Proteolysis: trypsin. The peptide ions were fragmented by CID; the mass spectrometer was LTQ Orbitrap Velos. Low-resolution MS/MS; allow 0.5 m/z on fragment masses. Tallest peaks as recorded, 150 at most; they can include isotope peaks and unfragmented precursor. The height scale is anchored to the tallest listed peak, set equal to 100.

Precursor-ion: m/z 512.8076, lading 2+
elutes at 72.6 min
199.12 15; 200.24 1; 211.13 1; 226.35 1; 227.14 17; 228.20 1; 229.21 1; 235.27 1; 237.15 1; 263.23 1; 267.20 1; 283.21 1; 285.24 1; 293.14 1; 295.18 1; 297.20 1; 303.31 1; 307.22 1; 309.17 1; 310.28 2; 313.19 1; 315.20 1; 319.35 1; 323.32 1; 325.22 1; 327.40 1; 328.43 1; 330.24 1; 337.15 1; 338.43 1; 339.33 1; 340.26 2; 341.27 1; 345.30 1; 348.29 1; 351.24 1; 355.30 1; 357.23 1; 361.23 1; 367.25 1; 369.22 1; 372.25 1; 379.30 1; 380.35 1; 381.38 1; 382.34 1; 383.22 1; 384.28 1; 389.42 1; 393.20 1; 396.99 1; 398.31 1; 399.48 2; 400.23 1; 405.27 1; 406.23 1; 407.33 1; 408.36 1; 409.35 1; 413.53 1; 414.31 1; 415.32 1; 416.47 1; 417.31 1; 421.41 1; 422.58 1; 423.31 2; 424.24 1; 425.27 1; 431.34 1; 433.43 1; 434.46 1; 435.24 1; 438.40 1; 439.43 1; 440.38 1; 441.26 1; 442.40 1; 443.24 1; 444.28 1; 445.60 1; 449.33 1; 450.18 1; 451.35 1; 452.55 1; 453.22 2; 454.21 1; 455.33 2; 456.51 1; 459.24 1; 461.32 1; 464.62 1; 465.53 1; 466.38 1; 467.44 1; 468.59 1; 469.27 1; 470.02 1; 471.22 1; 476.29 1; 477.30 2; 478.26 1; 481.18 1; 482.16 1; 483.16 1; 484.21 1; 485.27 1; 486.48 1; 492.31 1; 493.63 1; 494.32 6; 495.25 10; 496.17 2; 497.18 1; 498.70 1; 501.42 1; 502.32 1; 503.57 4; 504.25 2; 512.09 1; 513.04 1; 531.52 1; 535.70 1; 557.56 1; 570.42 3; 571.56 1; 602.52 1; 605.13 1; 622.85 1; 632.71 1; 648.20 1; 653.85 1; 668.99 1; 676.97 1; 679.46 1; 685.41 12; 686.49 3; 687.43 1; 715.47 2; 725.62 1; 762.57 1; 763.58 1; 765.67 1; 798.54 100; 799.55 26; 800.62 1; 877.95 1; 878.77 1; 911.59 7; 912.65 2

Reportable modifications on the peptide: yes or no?
Negative.

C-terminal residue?
That is lysine (K).

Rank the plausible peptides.
* ILLDFLYK (99%)

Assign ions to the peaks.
{"798.54": "y6", "799.55": "y6 isotope", "227.14": "b2", "199.12": "a2", "685.41": "y5", "911.59": "y7", "686.49": "y5 isotope", "570.42": "y4", "912.65": "y7 isotope", "310.28": "y2", "455.33": "b4", "571.56": "y4 isotope"}